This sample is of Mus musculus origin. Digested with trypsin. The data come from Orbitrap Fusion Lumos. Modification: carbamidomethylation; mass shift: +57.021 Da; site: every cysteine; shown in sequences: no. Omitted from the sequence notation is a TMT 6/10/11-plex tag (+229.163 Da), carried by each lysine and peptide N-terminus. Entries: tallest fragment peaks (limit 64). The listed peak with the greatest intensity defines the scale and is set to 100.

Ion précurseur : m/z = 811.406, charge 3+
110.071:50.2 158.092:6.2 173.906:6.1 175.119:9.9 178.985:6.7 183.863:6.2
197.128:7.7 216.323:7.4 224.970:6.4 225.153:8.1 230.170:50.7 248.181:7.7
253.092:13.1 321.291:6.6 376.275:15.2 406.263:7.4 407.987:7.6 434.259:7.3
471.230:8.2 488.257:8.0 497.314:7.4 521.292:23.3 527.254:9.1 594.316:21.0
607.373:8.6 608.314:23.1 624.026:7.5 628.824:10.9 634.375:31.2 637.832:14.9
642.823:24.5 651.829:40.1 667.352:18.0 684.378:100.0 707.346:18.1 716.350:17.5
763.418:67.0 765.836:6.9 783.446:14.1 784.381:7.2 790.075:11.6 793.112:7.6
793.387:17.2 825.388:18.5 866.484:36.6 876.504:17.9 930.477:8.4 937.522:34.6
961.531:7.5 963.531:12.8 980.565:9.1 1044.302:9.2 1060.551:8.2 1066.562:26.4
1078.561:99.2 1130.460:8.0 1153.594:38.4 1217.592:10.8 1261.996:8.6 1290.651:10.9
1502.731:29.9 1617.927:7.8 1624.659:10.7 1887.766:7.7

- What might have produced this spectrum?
  GFSLELSDHSEAM(ox)VPVAGQGR (0.99)

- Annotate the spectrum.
  110.07: imm(H) | 158.09: y1-NH3 | 175.12: y1 | 197.13: internal-VP | 230.17: whole tag | 253.09: internal-DH | 406.26: a2 | 434.26: b2 | 471.23: y5-NH3 | 488.26: y5 | 521.29: b3 | 608.31: b9++ | 634.38: b4 | 642.82: b10-H2O++ | 651.83: b10++ | 667.35: y7-NH3 | 684.38: y7 | 707.35: b11-H2O++ | 716.35: b11++ | 763.42: b5 | 783.45: y8 | 790.08: precursor-CH4SO+++ | 825.39: b13++ | 866.48: y9-CH4SO | 876.50: b6 | 930.48: y9 | 937.52: y10-CH4SO | 963.53: b7 | 1060.55: b8-H2O | 1066.56: y11-CH4SO | 1078.56: b8 | 1153.59: y12-CH4SO | 1217.59: y12 | 1290.65: y13-CH4SO | 1502.73: b12

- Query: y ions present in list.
  y1, y5, y7, y8, y9 and y12.

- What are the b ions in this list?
  b2, b3, b4, b5, b6, b7, b8, b9, b10, b11, b12 and b13.

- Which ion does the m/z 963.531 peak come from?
  m/z 963.531, ion b7, the first 7 residues (GFSLELS), charge 1+.

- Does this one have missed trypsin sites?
  Zero missed sites.